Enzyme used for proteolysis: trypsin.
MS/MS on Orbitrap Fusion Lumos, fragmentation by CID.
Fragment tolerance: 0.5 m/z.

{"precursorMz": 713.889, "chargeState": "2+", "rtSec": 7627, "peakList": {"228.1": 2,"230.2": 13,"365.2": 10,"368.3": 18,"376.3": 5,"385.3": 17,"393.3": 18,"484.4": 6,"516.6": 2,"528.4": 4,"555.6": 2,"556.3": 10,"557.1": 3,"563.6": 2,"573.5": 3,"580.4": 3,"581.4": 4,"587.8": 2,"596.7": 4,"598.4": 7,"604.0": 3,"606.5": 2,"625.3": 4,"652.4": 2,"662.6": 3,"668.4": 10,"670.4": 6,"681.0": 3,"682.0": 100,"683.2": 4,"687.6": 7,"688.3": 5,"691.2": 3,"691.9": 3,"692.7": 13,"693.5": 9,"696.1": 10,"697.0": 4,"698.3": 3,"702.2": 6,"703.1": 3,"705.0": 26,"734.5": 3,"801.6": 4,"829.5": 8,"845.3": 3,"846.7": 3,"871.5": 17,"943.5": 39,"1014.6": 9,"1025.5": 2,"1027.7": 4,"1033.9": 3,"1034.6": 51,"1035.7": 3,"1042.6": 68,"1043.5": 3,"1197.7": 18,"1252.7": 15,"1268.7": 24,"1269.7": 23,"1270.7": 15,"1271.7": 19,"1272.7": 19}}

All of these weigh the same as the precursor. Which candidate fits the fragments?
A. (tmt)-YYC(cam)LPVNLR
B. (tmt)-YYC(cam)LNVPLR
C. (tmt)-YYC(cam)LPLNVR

Best fit: B
b and y ions matched in the spectrum: 8 for A, 11 for B and 7 for C.

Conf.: 0.99
Ions assigned: 385.3 y3 | 484.4 y4 | 598.4 y5 | 871.5 y7 | 1034.6 y8 | 393.3 b1 | 556.3 b2 | 829.5 b4 | 943.5 b5 | 1042.6 b6 | 1252.7 b8 | 368.3 y3-NH3 | 580.4 y5-H2O | 581.4 y5-NH3 | 1025.5 b6-NH3 | 365.2 a1 | 528.4 a2 | 801.6 a4 | 1014.6 a6 | 705.0 prec-H2O^2 | 1035.7 y8 iso1 | 1043.5 b6 iso1